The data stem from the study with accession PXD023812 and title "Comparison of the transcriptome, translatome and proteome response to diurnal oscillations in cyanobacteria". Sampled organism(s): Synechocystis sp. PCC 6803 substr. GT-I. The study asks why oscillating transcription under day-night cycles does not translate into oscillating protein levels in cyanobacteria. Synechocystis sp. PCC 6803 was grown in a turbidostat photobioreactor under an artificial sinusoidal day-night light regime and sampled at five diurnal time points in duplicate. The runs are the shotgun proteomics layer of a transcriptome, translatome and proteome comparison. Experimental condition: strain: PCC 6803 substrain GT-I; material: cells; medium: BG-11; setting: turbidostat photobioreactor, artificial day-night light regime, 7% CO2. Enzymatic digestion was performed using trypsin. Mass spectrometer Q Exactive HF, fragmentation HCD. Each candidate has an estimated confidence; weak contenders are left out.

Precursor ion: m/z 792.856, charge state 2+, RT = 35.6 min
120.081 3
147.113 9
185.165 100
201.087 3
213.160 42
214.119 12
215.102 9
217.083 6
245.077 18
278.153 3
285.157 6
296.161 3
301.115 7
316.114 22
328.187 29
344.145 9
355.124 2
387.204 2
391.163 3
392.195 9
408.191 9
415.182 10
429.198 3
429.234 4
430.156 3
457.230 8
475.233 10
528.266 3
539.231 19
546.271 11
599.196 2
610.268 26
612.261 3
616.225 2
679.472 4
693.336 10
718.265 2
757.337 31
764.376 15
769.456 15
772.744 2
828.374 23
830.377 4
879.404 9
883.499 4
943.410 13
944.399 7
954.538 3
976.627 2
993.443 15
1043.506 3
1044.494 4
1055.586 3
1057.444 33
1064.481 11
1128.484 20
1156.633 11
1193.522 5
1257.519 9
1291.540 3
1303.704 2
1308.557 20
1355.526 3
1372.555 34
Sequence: IVDEANDAFAM(+15.99)NMK
ID confidence: 65%
Could also be: IVDEANDAFAMNM(+15.99)K, probability 30%
Protein match: Heme oxygenase 1 (pbsA1, P72849)
Organism: Synechocystis sp.
Annotation, taking the likeliest candidate: imm(F) (120.081); y1 (147.113); a2 (185.165); int EA (201.087); b2 (213.160); int VD (215.102); int DE-28 (217.083); int DE (245.077); y2 (278.153); int AND (301.115); int DEA (316.114); b3 (328.187); int VDE (344.145); y3 (392.195); int VDEA (415.182); a4 (429.234); int DEAN (430.156); b4 (457.230); y4-64 (475.233); b5 (528.266); y4 (539.231); y5-64 (546.271); y5 (610.268); y6-64 (693.336); b7 (757.337); y7-64 (764.376); b8 (828.374); y8-64 (879.404); y8 (943.410); y9-64 (993.443); y9 (1057.444); y10-64 (1064.481); y10 (1128.484); b11 (1193.522); y11 (1257.519); y12-64 (1308.557); y12-17 (1355.526); y12 (1372.555)